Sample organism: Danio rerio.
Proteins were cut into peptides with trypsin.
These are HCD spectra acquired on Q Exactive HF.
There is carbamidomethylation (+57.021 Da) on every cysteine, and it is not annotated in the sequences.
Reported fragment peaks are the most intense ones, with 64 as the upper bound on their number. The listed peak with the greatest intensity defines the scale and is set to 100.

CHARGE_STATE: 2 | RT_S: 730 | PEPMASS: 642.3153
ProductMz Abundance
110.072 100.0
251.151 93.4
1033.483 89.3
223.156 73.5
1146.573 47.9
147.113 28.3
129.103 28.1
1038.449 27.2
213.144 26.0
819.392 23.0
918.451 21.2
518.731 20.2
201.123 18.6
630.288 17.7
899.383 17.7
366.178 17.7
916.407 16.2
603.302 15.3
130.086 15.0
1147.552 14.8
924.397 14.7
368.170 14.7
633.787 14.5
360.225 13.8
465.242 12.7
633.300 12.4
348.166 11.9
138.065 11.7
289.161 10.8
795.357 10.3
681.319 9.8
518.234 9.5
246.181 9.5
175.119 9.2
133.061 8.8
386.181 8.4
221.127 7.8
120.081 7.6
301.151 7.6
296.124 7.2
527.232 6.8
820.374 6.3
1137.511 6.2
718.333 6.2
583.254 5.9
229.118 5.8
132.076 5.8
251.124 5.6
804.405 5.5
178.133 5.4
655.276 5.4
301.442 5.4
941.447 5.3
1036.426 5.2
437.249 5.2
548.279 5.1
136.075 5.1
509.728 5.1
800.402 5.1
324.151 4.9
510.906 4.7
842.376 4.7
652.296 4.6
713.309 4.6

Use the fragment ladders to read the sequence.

Precursor: m/z 642.3153; charge: 2+; neutral mass: 1282.616 Da.

Beginning at water plus a proton (19.018), read the y ions from the C-terminus:
y1 147.113: +128.095 = K
y2 246.181: +99.068 = V
y3 360.225: +114.044 = N
y5 603.302: +243.077 = a gap (could be D + Q, or E + N, in either order)
y6 718.333: +115.031 = D
y7 819.392: +101.059 = T
y8 918.451: +99.059 = V
y9 1033.483: +115.032 = D
y10 1146.573: +113.090 = L/I
Last y -> MH+ (whole peptide): 137.05 = H

Beginning at a proton (1.007), read the b ions from the N-terminus:
b2 251.151: +250.144 = a gap (could be H + L/I, in either order)
b3 366.178: +115.027 = D
b4 465.242: +99.064 = V
b6 681.319: +216.077 = a gap (could be D + T, or E + S, in either order)
b7 795.357: +114.038 = N
b8 924.397: +129.040 = E
b9 1038.449: +114.052 = N
b10 1137.511: +99.062 = V
What is left from the last b ion to MH+ less water: 128.10 = K

Record: peptide HLDVTDNENVK, matched; mass 1282.615 Da, calculated. The mass differences alone cannot distinguish L from I.

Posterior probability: 0.99
Identified fragments:
* 147.113 = y1 +K
* 246.181 = y2 +V
* 360.225 = y3 +N
* 603.302 = y5 +NE
* 718.333 = y6 +D
* 819.392 = y7 +T
* 918.451 = y8 +V
* 1033.483 = y9 +D
* 1146.573 = y10 +L
* 251.151 = b2 +HL
* 366.178 = b3 +D
* 465.242 = b4 +V
* 681.319 = b6 +TD
* 795.357 = b7 +N
* 924.397 = b8 +E
* 1038.449 = b9 +N
* 1137.511 = b10 +V
* 129.103 = y1-H2O
* 130.086 = y1-NH3
* 348.166 = b3-H2O
* 548.279 = b5-H2O
* 223.156 = a2
* 437.249 = a4
* 633.300 = prec-H2O++
* 201.123 = int VT
* 229.118 = int LD
* 110.072 = immonium H